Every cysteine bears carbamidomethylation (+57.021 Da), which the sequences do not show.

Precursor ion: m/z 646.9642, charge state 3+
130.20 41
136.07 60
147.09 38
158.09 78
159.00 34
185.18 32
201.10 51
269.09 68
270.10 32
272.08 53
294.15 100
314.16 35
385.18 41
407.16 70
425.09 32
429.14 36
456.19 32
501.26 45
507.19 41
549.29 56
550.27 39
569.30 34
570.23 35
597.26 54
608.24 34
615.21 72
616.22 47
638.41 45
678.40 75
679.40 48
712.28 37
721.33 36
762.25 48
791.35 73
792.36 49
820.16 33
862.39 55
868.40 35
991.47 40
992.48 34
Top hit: MHCSVM(+15.99)GEEALEAAIFK [very high, 99%]
Theoretical neutral mass: 1937.8685 Da
Precursor error: +1.1 ppm
Intensity explained: 41%
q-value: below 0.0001
From protein: Nitrogen fixation protein NifU (Tery_4135, Q10X81)
Residues: 109-125
Species: Trichodesmium erythraeum
Stretches of unproven order: M1-H2, G7-E8
Matched peaks: y1 (147.09); b2 (269.09); y2 (294.15); y3 (407.16); b3 (429.14); y5 (549.29); b5 (615.21); y6 (678.40); y13(2+) (712.28); b6 (762.25); y7 (791.35); y8 (862.39); y9 (991.47)

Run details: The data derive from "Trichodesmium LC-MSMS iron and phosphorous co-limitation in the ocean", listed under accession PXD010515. The origin of the sample is Trichodesmium erythraeum IMS101. Conditions of this sample: strain: IMS101. Digestion: trypsin. Measured on Orbitrap Fusion. Fragment tolerance: 0.5 m/z.